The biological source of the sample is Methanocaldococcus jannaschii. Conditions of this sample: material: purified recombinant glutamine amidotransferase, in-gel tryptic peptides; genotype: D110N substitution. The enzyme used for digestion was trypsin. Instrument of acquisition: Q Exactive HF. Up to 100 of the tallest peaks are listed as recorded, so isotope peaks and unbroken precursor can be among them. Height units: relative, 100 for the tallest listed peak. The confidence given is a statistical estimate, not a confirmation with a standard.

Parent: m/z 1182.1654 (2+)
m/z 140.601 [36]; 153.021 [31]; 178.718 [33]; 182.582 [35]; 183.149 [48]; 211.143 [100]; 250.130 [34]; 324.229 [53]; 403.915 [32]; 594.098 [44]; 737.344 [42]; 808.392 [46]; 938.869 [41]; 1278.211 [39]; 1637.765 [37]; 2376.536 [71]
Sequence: LPILGICLGHQLIALAYGGEVGR (0.60)
What each peak is: 183.15 a2, 211.14 b2, 324.23 b3, 737.34 y7, 808.39 y8